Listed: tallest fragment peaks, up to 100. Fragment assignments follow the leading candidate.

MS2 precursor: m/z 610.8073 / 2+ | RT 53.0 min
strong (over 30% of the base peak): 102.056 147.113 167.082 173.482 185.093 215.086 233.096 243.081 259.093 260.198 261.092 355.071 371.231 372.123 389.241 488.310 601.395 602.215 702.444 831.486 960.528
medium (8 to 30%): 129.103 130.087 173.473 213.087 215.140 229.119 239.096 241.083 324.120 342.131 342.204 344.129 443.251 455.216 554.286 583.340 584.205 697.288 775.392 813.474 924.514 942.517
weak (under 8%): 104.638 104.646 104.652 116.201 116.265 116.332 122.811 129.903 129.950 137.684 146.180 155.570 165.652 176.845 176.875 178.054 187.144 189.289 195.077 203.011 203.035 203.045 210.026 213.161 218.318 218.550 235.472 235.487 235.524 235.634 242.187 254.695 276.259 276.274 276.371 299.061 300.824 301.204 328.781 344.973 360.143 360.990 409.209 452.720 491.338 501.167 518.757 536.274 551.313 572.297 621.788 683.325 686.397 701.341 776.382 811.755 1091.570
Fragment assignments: {"y1+": 147.113, "y2+": 260.198, "y3+": 389.241, "y4+": 488.310, "y5+": 601.395, "y5++": 301.204, "y6+": 702.444, "y7+": 831.486, "y8+": 960.528, "y9+": 1091.570, "b2+": 261.092, "y1-H2O+": 129.103, "y1-NH3+": 130.087, "y2-H2O+": 242.187, "y3-H2O+": 371.231, "y7-H2O+": 813.474, "y8-H2O+": 942.517, "b2-H2O+": 243.081, "b3-H2O+": 372.123, "b4-H2O+": 501.167, "b5-H2O+": 602.215, "a1+": 102.056, "a2+": 233.096, "internal TL-CO": 187.144, "internal LV": 213.161, "internal TL": 215.140, "internal VE": 229.119, "internal EE-H2O": 241.083, "internal EE": 259.093, "internal EET-H2O": 342.131, "internal LVE": 342.204, "internal EET": 360.143, "internal ETLV": 443.251}
Sequences that fit:
  EMEETLVELK: 99%
PTMs: none; Theoretical neutral mass: 1219.6006 Da; Mass error: -0.5 ppm; Explained intensity: 62%; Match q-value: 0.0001; Precursor neutral mass: 1219.600 Da

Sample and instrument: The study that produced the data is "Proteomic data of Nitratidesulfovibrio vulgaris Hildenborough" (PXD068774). The sample is from Nitratidesulfovibrio vulgaris str. Hildenborough. The sample: strain: Hildenborough DSM 644; material: whole cell pellet; treatment: no sulfamethoxazole; dose: 0 µM; medium: hydrogen, acetate, sulfate; time: day 31, late stationary phase; extract: tryptic digest of crude extract. Proteolysis was carried out with trypsin. The instrument was Orbitrap Fusion, and the fragmentation method was HCD.